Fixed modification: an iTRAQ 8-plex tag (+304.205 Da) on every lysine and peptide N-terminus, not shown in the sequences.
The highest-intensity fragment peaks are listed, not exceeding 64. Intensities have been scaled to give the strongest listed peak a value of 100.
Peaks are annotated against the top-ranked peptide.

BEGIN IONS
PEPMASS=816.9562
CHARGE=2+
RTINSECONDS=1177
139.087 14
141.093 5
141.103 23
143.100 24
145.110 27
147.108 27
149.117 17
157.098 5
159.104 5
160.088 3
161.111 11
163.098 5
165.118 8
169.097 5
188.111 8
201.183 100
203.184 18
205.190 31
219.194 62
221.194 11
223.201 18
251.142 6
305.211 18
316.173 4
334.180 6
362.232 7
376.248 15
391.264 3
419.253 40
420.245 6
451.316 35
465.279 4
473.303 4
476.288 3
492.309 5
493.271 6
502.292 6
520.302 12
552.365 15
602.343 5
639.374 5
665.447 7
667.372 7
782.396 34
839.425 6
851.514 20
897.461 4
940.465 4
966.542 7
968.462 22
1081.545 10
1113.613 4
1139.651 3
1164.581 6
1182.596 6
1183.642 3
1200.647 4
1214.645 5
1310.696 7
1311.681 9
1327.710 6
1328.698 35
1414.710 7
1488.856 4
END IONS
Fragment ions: 451.316: y1 +K; 552.365: y2 +T; 665.447: y3 +L; 851.514: y5 +GE; 966.542: y6 +D; 1113.613: y7 +F; 1214.645: y8 +T; 419.253: b1 +N; 520.302: b2 +T; 667.372: b3 +F; 782.396: b4 +D; 839.425: b5 +G; 968.462: b6 +E; 1081.545: b7 +L; 1182.596: b8 +T; 502.292: b2-H2O; 1164.581: b8-H2O; 391.264: a1; 492.309: a2; 639.374: a3; 940.465: a6; 305.211: whole tag
Rank 1: NTFDGELTK - very high, 99%
PTMs: only the fixed ones | Monoisotopic mass: 1631.8980 Da | Cleavages seen: 8 of 8 | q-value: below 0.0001 | Organism: Acanthochromis polyacanthus | Measured neutral mass: 1631.898 Da | Residues the ladder does not order: none

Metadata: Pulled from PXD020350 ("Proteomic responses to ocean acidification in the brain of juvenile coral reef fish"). The sample was obtained from Acanthochromis polyacanthus. Digestion protease: trypsin. For these measurements the instrument was Q Exactive HF.